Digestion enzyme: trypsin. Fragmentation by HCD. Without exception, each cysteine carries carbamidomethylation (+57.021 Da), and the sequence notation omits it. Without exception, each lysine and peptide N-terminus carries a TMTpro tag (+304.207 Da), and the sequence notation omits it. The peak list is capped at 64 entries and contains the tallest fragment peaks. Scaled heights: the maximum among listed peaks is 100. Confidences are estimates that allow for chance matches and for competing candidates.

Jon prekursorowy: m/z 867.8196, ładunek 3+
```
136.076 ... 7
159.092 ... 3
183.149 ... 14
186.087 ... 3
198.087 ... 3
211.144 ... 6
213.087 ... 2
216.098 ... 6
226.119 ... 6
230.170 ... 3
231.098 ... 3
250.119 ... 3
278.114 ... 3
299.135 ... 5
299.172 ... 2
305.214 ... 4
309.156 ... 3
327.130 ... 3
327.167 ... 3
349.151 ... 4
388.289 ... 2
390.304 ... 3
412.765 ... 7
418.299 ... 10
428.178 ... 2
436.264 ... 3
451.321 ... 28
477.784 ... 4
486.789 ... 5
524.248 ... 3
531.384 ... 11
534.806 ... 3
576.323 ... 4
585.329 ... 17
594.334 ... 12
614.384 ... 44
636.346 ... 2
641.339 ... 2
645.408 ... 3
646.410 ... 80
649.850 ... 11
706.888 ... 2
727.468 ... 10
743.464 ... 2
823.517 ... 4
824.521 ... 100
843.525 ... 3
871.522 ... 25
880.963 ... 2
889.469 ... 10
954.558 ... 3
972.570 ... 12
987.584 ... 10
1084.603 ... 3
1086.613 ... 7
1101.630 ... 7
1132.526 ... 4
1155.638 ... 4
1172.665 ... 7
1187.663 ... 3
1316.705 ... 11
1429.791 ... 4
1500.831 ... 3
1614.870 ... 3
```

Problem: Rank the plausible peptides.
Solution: LLDPQTNTEIANYPIYK
Estimated confidence: very strong, 99%
Close rivals: n/a

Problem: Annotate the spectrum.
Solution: 451.321 -> y1, 614.384 -> y2, 727.468 -> y3, 824.521 -> y4, 412.765 -> y4(2+), 987.584 -> y5, 1101.630 -> y6, 1172.665 -> y7, 418.299 -> b1, 531.384 -> b2, 646.410 -> b3, 743.464 -> b4, 871.522 -> b5, 972.570 -> b6, 1086.613 -> b7, 1187.663 -> b8, 1316.705 -> b9, 1429.791 -> b10, 1500.831 -> b11, 1614.870 -> b12, 1084.603 -> y6-NH3, 1155.638 -> y7-NH3, 954.558 -> b6-H2O, 390.304 -> a1, 843.525 -> a5, 183.149 -> PI-CO internal, 186.087 -> AN internal, 198.087 -> TN-H2O internal, 211.144 -> PI internal, 213.087 -> DP internal, 216.098 -> TN internal, 226.119 -> PQ internal, 231.098 -> TE internal, 250.119 -> NY-CO internal, 278.114 -> NY internal, 299.172 -> IAN internal, 309.156 -> PQT-H2O internal, 327.167 -> PQT internal, 349.151 -> ANY internal, 136.076 -> Imm-Y, 305.214 -> cleaved tag